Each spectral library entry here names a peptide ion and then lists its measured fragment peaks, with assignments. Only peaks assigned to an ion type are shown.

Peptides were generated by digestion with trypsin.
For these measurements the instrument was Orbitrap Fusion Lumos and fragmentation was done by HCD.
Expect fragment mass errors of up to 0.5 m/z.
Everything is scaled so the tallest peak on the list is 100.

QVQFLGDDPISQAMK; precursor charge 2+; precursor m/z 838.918
200.2 33 a2+
210.1 12 b2-H2O+
211.1 15 b2-NH3+
228.2 24 b2+
278.1 7 y2+
328.2 7 a3+
338.2 18 b3-H2O+
339.2 79 b3-NH3+
349.2 12 y3+
356.2 30 b3+
357.2 6 b3+ 13C
477.3 11 y4+
485.3 15 b4-H2O+
486.2 24 b4-NH3+
487.3 7 b4-NH3+ 13C
503.3 10 b4+
564.3 37 y5+
565.2 8 y5+ 13C
598.4 10 b5-H2O+
616.3 5 b5+
677.4 6 y6+
716.6 14 y13-H2O++
756.5 5 y7-H2O+
770.4 6 b7-H2O+
774.5 89 y7+
775.4 27 y7+ 13C
830.1 33 precursor-H2O++
885.5 12 b8-H2O+
889.5 27 y8+
1004.5 11 y9+
1044.5 5 y10-NH3+
1061.5 100 y10+
1062.5 41 y10+ 13C
1095.6 5 b10-H2O+
1174.6 44 y11+
1175.6 29 y11+ 13C
1321.7 31 y12+
1322.7 24 y12+ 13C
1449.8 12 y13+
1450.8 7 y13+ 13C
How sure: near certain, 99%

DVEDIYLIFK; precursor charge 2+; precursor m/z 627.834
187.1 100 a2+
197.2 2 b2-H2O+
215.1 31 b2+
277.1 11 y2-NH3+
294.2 21 y2+
344.2 6 b3+
407.3 18 y3+
408.3 4 y3+ 13C
441.1 5 b4-H2O+
459.2 13 b4+
503.3 12 y4-NH3+
520.4 18 y4+
683.4 28 y5+
684.4 10 y5+ 13C
735.3 2 b6+
796.5 19 y6+
797.5 5 y6+ 13C
848.4 3 b7+
911.5 27 y7+
912.5 15 y7+ 13C
1022.6 7 y8-H2O+
1040.6 50 y8+
1041.6 32 y8+ 13C
How sure: near certain, 99%